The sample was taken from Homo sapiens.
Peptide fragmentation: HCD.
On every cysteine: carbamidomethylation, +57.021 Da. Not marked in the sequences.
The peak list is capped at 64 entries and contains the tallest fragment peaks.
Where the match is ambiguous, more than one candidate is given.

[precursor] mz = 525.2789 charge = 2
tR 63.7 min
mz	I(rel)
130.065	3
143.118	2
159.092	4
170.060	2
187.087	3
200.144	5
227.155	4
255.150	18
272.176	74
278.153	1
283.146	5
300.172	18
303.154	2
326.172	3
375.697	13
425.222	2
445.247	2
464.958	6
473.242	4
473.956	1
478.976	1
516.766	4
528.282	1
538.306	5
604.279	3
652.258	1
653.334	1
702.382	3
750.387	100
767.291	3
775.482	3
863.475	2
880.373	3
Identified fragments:
mz,ion
750.387,y6+
272.176,a2+
300.172,b2+
375.697,y6++
538.306,y4+
473.242,internal PDLF
516.766,parent-NH3++
159.092,imm. W
326.172,internal IPD
604.279,internal PDLFM
425.222,y3+
863.475,y7+
278.153,y2+
653.334,y5+
Putative IDs:
1. WIPDLFMK, probability 99%
PTMs: none
Chemical formula: C52H76N10O11S
Calculated mass: 1048.5416 Da
Cleavages seen: 6 of 7
From protein: Ribonucleoside-diphosphate reductase large subunit (RRM1, P23921)
Organism: Homo sapiens
Precursor neutral mass: 1048.543 Da
Stretches of unproven order: M7-K8